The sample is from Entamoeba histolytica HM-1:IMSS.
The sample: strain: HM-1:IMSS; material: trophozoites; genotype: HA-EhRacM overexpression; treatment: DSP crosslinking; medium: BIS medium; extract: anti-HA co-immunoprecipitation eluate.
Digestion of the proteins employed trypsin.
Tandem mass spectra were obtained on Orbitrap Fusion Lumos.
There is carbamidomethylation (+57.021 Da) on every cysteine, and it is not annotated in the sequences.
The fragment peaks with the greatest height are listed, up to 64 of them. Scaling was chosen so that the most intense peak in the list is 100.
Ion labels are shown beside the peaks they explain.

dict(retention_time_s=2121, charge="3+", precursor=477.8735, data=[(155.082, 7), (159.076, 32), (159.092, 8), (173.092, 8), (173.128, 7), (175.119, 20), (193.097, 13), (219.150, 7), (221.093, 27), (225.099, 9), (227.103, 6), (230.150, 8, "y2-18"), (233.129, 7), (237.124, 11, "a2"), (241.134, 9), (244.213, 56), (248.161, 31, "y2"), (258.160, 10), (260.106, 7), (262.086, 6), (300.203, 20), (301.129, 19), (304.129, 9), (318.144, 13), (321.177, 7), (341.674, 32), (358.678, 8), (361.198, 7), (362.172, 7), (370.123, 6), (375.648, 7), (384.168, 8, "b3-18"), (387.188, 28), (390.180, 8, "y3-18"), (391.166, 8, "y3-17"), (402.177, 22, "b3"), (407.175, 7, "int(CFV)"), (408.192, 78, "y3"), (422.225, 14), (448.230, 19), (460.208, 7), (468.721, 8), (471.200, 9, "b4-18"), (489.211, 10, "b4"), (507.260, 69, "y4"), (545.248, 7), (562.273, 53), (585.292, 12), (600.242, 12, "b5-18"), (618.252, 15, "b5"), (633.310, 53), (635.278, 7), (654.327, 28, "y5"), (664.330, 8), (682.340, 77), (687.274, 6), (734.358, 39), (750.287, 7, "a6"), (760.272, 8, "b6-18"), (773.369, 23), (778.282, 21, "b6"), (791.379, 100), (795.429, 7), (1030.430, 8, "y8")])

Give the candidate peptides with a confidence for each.
TYHSECFVCTK
Assignment confidence: very strong
Probable co-eluting peptide: YGTANSWR (2+), giving y1 175.119, b2 221.093, y2 361.198, y3 448.230, y4 562.273, y5 633.310, y6 734.358, y7 791.379